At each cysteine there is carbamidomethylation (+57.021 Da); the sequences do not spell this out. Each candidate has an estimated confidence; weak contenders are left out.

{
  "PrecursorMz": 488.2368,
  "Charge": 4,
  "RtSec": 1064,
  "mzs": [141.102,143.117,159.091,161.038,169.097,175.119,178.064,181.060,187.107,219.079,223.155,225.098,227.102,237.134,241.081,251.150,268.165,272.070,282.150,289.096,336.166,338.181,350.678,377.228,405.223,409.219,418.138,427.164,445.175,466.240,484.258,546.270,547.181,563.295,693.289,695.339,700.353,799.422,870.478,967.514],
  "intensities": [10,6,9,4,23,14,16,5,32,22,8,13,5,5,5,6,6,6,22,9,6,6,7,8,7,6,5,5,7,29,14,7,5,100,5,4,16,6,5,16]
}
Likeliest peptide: CQEEVSHIPAVHPGSFR [99%]
Modified residues: only the fixed ones
Matched intensity: 78%
Backbone bonds with an ion: 10 of 16
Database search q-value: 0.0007
Protein's organism: Homo sapiens
Observed mass: 1948.918 Da
Fragment ions: 141.102 int PA-28 | 169.097 int PA | 175.119 y1 | 187.107 int VS | 223.155 int HI-28 | 225.098 int SH | 237.134 int VH | 251.150 int HI | 268.165 int PAV | 272.070 b2-17 | 282.150 y5^2 | 289.096 b2 | 338.181 int SHI | 350.678 y6^2 | 405.223 int PAVH | 409.219 y3 | 418.138 b3 | 427.164 b7-17^2 | 466.240 y4 | 484.258 y9^2 | 546.270 y5-17 | 547.181 b4 | 563.295 y5 | 700.353 y6 | 799.422 y7 | 967.514 y9

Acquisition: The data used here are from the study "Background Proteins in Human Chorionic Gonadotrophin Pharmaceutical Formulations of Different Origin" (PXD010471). Sample organism: Homo sapiens. The study surveys proteins other than human chorionic gonadotrophin in commercial hCG pharmaceutical formulations. Several batches of urine-derived products and one recombinant product were digested and analysed by shotgun proteomics to identify contaminating urinary proteins. Protease: trypsin. Mass spectrometer: Q Exactive. Fragmentation method: HCD.